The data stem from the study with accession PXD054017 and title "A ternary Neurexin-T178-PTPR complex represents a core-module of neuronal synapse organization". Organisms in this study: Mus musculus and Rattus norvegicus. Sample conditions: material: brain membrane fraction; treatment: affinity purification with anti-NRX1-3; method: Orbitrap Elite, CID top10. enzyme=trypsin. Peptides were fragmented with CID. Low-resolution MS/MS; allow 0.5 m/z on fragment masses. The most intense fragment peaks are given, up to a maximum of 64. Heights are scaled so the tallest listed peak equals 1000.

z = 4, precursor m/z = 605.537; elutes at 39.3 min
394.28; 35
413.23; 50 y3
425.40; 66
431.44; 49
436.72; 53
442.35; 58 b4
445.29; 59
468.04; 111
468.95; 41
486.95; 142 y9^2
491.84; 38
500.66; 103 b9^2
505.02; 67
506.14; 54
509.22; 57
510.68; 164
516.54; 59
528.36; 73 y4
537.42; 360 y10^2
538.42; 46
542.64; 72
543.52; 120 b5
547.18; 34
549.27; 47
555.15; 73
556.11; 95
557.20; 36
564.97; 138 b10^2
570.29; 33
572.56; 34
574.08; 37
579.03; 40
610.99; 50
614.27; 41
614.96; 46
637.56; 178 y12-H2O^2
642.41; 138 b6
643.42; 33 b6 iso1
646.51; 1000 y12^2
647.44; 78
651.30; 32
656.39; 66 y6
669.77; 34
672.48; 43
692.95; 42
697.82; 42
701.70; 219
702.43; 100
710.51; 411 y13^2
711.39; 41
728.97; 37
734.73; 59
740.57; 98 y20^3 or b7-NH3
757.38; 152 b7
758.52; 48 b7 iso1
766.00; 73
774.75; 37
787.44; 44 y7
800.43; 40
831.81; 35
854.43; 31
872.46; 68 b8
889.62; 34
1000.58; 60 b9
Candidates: {"SLKLTVDDQQAM(ox)TGQMAGDHTR": "98%"}
Modified residues: oxidation on M12
Molecular formula: C97H163N31O37S2
Calculated monoisotopic mass: 2418.1268 Da
Intensity explained: 57%
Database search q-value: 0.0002
Residues the ladder does not order: S1-L4, A11-M12, G14-Q15, A17-G18, H20-R22